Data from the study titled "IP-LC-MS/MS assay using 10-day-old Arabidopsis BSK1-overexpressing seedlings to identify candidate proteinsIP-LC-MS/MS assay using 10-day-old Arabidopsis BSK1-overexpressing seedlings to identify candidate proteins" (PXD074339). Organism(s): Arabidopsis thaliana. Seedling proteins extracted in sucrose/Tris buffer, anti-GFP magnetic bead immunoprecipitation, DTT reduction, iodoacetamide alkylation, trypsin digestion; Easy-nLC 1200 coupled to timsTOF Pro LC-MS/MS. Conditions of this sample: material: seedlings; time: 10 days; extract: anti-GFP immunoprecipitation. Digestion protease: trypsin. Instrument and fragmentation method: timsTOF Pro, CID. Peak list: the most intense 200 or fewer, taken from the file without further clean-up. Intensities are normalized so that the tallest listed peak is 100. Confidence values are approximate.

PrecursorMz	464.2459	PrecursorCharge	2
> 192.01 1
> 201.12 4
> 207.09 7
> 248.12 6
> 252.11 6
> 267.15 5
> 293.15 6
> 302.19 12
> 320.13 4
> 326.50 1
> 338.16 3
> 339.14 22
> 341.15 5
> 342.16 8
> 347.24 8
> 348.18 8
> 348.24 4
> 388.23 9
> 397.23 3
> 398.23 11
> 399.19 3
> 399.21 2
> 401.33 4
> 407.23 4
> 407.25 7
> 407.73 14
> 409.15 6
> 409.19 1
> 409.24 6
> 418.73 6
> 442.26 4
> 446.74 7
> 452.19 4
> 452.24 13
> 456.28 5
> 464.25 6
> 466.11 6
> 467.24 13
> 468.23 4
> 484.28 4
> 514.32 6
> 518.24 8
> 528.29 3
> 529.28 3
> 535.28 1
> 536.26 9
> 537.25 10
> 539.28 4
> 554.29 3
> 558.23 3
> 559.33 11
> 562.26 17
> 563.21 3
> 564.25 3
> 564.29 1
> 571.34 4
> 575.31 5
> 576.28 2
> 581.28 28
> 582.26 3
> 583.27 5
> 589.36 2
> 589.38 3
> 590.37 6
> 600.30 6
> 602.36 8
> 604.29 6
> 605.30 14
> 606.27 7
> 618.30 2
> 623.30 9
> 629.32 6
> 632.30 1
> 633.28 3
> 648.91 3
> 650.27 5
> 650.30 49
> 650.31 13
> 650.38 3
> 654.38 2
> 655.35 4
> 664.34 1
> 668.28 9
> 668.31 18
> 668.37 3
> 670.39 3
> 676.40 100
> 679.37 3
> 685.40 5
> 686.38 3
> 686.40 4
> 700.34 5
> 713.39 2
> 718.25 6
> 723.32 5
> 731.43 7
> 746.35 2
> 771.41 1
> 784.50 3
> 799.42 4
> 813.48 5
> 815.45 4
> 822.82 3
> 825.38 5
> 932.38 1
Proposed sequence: (+57.02)-GHSLESIK - leaning, 80%; else GH(+57.02)SLESIK - doubtful, 10%; else another sequence or form - doubtful, 10%
Same sequence; the site is what is uncertain.
From protein: Phosphoribulokinase, chloroplastic (At1g32060, P25697); Protein positions: 210-217
Fragment assignments, taking the likeliest candidate:
mz,ion
347.24,y3
589.36,y5
676.40,y6
407.23,y7++
252.11,b2
339.14,b3
452.24,b4
581.28,b5
668.31,b6
398.23,y7-H2O++
650.30,b6-H2O
464.25,prec++
348.24,y3 13C